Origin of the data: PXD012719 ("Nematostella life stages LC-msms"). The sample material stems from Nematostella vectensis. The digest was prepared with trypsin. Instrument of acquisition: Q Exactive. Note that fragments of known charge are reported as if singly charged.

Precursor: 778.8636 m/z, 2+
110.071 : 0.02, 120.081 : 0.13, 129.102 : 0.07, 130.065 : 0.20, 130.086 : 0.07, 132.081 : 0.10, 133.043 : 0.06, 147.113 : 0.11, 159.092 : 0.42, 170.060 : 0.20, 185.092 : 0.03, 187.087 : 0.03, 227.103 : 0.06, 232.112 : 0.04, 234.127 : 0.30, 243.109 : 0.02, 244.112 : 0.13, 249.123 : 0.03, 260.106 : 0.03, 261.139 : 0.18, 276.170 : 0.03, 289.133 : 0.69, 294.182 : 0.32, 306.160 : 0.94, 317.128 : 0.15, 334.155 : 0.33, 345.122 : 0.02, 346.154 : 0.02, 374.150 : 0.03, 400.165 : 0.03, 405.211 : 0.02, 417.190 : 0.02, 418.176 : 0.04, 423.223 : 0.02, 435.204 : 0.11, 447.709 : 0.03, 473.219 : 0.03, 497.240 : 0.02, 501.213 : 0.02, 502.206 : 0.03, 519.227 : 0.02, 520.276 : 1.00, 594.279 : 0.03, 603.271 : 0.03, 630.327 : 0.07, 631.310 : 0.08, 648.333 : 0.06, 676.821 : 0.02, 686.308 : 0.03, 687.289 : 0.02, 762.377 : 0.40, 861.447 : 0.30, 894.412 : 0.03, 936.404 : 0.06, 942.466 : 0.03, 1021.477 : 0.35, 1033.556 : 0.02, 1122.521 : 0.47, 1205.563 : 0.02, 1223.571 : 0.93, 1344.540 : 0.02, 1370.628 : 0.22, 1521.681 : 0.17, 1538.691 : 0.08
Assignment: WFTTC[Carbamidomethyl]VNQPEFK (almost certain, 99%)
Modified residues: carbamidomethylation on C5
Calculated monoisotopic mass: 1555.7129 Da
Matched intensity: 71%
Protein match: Elongation factor 1-gamma (NEMVEDRAFT_v1g178546, A7RIW1)
Position in protein: 186-197
Species: Nematostella vectensis
Fragment annotation:
- y1, 147.113
- y2, 294.182
- y3, 423.223
- y4, 520.276
- y5, 648.333
- y6, 762.377
- y7, 861.447
- y8, 1021.477
- y9, 1122.521
- y10, 1223.571
- y11, 1370.628
- b2, 334.155
- b3, 435.204
- y1-H2O, 129.102
- y1-NH3, 130.086
- y2-H2O, 276.170
- y3-H2O, 405.211
- y5-H2O, 630.327
- y5-NH3, 631.310
- y10-H2O, 1205.563
- y11-H2O^2, 676.821
- b3-H2O, 417.190
- a2, 306.160
- internal PE, 227.103
- internal C[Carbamidomethyl]V-CO, 232.112
- internal NQ, 243.109
- internal FT, 249.123
- internal C[Carbamidomethyl]V, 260.106
- internal C[Carbamidomethyl]VN, 374.150
- internal C[Carbamidomethyl]VNQ, 502.206
- imm(F), 120.081
- imm(C(cam)), 133.043
- imm(W), 159.092